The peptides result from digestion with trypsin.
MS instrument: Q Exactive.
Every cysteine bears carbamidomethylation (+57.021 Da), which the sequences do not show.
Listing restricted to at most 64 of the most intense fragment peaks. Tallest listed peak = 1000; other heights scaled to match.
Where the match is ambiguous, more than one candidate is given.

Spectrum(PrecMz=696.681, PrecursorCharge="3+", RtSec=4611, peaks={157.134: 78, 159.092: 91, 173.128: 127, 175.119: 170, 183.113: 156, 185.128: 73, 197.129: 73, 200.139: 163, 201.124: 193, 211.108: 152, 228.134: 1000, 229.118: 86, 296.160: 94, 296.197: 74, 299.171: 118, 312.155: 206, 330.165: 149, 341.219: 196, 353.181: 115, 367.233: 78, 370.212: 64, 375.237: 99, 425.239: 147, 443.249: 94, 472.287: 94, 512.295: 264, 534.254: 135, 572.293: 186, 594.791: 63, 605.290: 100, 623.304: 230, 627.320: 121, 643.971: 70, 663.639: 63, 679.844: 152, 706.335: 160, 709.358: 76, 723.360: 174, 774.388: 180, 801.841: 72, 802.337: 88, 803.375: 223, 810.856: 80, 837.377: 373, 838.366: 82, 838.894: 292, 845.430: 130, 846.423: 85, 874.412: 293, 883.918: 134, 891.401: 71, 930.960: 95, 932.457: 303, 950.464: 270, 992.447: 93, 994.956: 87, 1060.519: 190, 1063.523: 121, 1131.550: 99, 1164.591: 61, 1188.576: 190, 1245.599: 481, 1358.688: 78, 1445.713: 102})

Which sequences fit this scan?
LNIAACSLGGAQSAFDHSLR
Probability: 99%

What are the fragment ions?
175.119 (y1) | 375.237 (y3) | 512.295 (y4) | 627.320 (y5) | 774.388 (y6) | 845.430 (y7) | 932.457 (y8) | 1060.519 (y9) | 1131.550 (y10) | 1188.576 (y11) | 594.791 (y11^2) | 1245.599 (y12) | 623.304 (y12^2) | 1358.688 (y13) | 679.844 (y13^2) | 1445.713 (y14) | 723.360 (y14^2) | 803.375 (y15^2) | 838.894 (y16^2) | 874.412 (y17^2) | 930.960 (y18^2) | 228.134 (b2) | 341.219 (b3) | 211.108 (b2-NH3) | 200.139 (a2) | 157.134 (int IA-CO) | 173.128 (int SL-CO) | 183.113 (int SL-H2O) | 185.128 (int IA) | 201.124 (int SL) | 299.171 (int NIA) | 370.212 (int NIAA)
Probably co-isolated: DLTLIMTAGAGDSK [z=2] - 229.118 (b2) | 330.165 (b3) | 443.249 (b4) | 534.254 (y6) | 605.290 (y7) | 706.335 (y8) | 837.377 (y9) | 950.464 (y10) | 1164.591 (y12)